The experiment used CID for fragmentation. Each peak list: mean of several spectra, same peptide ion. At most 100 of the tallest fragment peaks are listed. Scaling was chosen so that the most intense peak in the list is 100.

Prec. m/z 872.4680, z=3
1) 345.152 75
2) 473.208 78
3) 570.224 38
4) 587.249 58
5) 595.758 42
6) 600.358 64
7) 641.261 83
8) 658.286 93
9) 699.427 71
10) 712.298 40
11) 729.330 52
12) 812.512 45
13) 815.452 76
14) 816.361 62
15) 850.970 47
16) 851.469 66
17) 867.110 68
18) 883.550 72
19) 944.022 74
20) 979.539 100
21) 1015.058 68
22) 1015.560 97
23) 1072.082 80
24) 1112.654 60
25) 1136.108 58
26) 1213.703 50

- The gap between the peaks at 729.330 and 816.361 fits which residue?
  The peaks are 87.031 apart, matching serine (S) with residue mass 87.032.

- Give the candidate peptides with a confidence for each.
  C[Carbamidomethyl]ALQNAASVAGM[Oxidation]VLTTQAIVVEKPK
ID confidence: 0.99

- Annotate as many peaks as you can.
  345.15  b3
473.21  b4
570.22  b5-NH3
587.25  b5
600.36  y5
641.26  b6-NH3
658.29  b6
699.43  y6
712.30  b7-NH3
729.33  b7
812.51  y7
815.45  y15 2+
816.36  b8
850.97  y16 2+
851.47  y16 2+ iso1
883.55  y8
944.02  y18 2+
979.54  y19 2+
1015.06  y20 2+
1015.56  y20 2+ iso1
1072.08  y21 2+
1112.65  y10
1136.11  y22 2+
1213.70  y11

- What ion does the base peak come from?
  Assignment for m/z 979.539: y19 2+, i.e. the last 19 residues (ASVAGMVLTTQAIVVEKPK), charge 2+.